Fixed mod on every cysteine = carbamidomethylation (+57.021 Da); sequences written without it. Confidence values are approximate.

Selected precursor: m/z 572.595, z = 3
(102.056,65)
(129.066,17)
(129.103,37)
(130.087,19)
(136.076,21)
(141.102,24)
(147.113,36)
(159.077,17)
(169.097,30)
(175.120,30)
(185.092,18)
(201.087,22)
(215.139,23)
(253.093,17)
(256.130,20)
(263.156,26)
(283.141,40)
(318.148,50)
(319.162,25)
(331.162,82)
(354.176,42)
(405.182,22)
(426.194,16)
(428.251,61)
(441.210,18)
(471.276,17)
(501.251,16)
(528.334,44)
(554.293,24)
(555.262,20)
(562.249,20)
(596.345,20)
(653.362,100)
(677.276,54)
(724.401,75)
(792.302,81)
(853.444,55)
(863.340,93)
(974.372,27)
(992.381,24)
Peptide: KGEIPAGAEADDNEGDK
Estimated probability: 0.99
Modifications: none
Theoretical neutral mass: 1714.7646 Da
Explained intensity: 61%
Bond coverage: 11 of 16
Neutral mass: 1714.763 Da
Specificity: one end was not made by the enzyme
Assigned peaks:
102.056 → imm. E
129.066 → internal AG
129.103 → y1-H2O
130.087 → y1-NH3
147.113 → y1
169.097 → b2-NH3
201.087 → internal AE
263.156 → b5++
319.162 → y3
428.251 → b4
562.249 → y5
596.345 → b6
653.362 → b7
677.276 → y6
724.401 → b8
792.302 → y7
853.444 → b9
863.340 → y8
974.372 → y9-H2O
992.381 → y9

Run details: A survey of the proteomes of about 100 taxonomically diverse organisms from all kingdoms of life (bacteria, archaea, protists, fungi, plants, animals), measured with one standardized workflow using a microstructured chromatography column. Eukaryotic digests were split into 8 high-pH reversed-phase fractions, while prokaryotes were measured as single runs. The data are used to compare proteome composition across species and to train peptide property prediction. Proteins were cut into peptides with trypsin. Fragmentation by HCD; spectra measured on Q Exactive.